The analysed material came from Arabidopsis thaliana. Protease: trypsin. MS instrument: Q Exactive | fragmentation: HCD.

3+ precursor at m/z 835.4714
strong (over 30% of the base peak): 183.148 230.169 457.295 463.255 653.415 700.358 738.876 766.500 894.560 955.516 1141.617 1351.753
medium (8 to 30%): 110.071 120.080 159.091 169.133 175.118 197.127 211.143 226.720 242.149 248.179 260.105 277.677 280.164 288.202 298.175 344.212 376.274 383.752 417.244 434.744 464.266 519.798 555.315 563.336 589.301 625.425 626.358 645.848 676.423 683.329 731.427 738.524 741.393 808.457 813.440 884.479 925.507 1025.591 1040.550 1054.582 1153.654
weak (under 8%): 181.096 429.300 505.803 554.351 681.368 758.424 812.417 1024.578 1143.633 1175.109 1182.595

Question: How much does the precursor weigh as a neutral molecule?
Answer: The calculation (m/z − 1.00728) × 3 returns 2503.392 Da.

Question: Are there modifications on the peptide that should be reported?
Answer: Yes, it carries a TMT 6/10/11-plex tag on the N-terminus.

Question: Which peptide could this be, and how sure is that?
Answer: (tmt)-NLPVIQMQPISVAAIPADELR
Confidence in the match: high, 99%

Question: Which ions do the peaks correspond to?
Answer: 653.415 is b4 | 700.358 is y6 | 766.500 is b5 | 894.560 is b6 | 457.295 is b2 | 183.148 is int(LP-28) | 1351.753 is y13 | 230.169 is intact tag | 955.516 is y9 | 1141.617 is y11 | 1153.654 is b8 | 884.479 is y8 | 280.164 is int(PIS-18) | 175.118 is y1 | 242.149 is int(IQ) | 211.143 is int(LP) | 1025.591 is b7 | 417.244 is y3 | 288.202 is y2 | 344.212 is b1 | 813.440 is y7 | 298.175 is int(PIS) | 260.105 is int(QM) | 625.425 is a4 | 1054.582 is y10 | 169.133 is int(PV-28) | 197.127 is int(PV) | 683.329 is y6-17 | 429.300 is a2 | 554.351 is b3

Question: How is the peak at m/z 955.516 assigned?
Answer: The ion observed at m/z 955.516 is y9. It represents the last 9 residues (AAIPADELR), charge 1+.